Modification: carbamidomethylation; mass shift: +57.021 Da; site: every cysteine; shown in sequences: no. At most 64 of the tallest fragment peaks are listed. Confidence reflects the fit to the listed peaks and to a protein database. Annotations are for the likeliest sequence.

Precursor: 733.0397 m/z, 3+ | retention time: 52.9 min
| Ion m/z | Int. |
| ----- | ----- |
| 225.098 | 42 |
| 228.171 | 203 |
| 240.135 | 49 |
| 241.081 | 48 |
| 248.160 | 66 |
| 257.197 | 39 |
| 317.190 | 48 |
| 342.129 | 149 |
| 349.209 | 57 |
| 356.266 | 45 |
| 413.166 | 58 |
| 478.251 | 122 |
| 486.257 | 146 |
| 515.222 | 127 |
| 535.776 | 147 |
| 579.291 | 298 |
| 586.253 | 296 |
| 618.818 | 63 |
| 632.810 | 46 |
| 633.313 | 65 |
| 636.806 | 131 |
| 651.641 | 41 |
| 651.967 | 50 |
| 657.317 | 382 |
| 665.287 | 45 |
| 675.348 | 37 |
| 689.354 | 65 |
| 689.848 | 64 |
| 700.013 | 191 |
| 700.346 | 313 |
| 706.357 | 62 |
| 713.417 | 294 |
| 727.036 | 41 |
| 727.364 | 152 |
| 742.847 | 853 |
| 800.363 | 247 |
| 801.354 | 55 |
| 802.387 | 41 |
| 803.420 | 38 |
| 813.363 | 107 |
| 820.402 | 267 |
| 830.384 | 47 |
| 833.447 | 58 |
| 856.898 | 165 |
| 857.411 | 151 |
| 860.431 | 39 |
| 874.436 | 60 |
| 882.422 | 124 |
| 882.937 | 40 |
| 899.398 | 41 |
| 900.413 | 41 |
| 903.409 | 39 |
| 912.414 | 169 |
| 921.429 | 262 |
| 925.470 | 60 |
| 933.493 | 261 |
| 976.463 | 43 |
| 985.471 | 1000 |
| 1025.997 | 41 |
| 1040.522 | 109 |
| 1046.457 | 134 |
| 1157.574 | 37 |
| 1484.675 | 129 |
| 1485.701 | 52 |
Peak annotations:
  225.098 int SH
  228.171 b2
  248.160 y2
  257.197 int KK
  349.209 y3
  356.266 b3
  478.251 y4
  486.257 int KELD
  535.776 y9++
  579.291 y10++
  632.810 b11++
  633.313 b11++ 13C
  636.806 y11++
  657.317 y17+++
  665.287 int PDDSHL
  689.354 b12++
  700.013 y18+++
  700.346 y18+++ 13C
  706.357 y6
  713.417 b6
  727.036 p-H2O+++
  727.364 p-NH3+++
  742.847 y13++
  800.363 y14++
  802.387 y7-H2O
  820.402 y7
  856.898 y15++
  860.431 b15++
  912.414 y16-H2O++
  921.429 y16++
  933.493 y8
  976.463 y17-H2O++
  985.471 y17++
  1025.997 b18++
  1040.522 b9
  1157.574 y10
  1484.675 y13
Matches:
1) VKKELDPDDSHLNLDETTK: near certain, 99%
Modifications: none | Elemental formula: C93H153N25O36 | Theoretical neutral mass: 2196.0910 Da | Explained intensity: 76% | Backbone bonds with an ion: 16 of 18 | Species: Homo sapiens | Measured neutral mass: 2196.097 Da | Residues the ladder does not order: P7-D8, L14-D15

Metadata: The sample was obtained from Homo sapiens. Sample details: strain: HEK293T; material: cells. The digesting enzyme was trypsin. Fragmented using HCD.